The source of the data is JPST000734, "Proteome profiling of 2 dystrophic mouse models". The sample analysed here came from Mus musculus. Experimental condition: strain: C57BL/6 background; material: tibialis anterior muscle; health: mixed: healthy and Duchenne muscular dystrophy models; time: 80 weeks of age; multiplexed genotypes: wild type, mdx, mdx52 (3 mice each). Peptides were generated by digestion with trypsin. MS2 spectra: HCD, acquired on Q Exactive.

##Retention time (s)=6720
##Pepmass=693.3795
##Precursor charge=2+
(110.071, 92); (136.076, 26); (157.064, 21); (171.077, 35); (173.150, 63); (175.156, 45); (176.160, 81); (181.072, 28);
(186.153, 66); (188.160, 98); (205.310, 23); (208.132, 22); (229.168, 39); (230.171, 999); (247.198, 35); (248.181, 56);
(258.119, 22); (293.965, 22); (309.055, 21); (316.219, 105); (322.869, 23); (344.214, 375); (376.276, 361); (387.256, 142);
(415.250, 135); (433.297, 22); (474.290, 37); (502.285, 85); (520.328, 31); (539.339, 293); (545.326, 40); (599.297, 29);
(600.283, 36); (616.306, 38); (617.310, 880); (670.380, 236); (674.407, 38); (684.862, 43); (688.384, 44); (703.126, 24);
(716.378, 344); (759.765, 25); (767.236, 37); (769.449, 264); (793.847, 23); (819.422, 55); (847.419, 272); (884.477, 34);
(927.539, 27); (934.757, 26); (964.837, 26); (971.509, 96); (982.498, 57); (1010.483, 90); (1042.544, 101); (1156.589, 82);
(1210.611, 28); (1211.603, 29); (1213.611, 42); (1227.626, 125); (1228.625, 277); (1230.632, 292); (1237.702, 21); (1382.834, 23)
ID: (tmt)-NASDVMYK(tmt) 99%
Theoretical neutral mass: 1384.7426 Da; Precursor error: +1.3 ppm; Intensity explained: 71%; Cleavages seen: 7 of 7; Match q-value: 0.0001; Precursor neutral mass: 1384.744 Da; Order taken from the database: none
Peak labels:
| m/z | ion |
|---|---|
| 376.276 | y1 |
| 539.339 | y2 |
| 670.380 | y3 |
| 769.449 | y4 |
| 884.477 | y5 |
| 971.509 | y6 |
| 1042.544 | y7 |
| 344.214 | b1 |
| 415.250 | b2 |
| 502.285 | b3 |
| 617.310 | b4 |
| 716.378 | b5 |
| 847.419 | b6 |
| 1010.483 | b7 |
| 599.297 | b4-H2O |
| 600.283 | b4-NH3 |
| 316.219 | a1 |
| 387.256 | a2 |
| 474.290 | a3 |
| 688.384 | a5 |
| 819.422 | a6 |
| 982.498 | a7 |
| 684.862 | precursor-NH3(2+) |
| 136.076 | immonium Y |
| 230.171 | whole tag |